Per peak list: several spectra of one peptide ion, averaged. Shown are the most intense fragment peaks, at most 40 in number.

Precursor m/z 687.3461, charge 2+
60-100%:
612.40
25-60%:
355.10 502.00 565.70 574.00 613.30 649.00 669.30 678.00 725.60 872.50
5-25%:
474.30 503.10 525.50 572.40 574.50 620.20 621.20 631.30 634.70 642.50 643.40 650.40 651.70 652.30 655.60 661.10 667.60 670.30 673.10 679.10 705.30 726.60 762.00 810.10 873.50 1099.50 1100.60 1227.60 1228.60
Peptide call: Q[-17.0265]DQFFISHIQK (99%)
PTMs: cyclisation to pyroglutamate on Q1
Theoretical neutral mass: 1372.6776 Da
Share of listed intensity explained: 61%
Cleavages seen: 8 of 10
Protein match: Uncharacterized helicase C694.02 (SPAC694.02, Q9P7T8)
Explained peaks:
* 355.10 = b3
* 474.30 = a4
* 502.00 = b4
* 503.10 = b4 M+1
* 525.50 = y4
* 574.50 = y9++
* 612.40 = y5
* 613.30 = y5 M+1
* 631.30 = b5-H2O
* 649.00 = b5
* 678.00 = prec-H2O++
* 725.60 = y6
* 726.60 = y6 M+1
* 872.50 = y7
* 873.50 = y7 M+1
* 1099.50 = b9
* 1100.60 = b9 M+1
* 1227.60 = b10
* 1228.60 = b10 M+1

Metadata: Sample: Schizosaccharomyces pombe. Frag. method: CID. The fragment scans are low resolution (about ±0.5 m/z).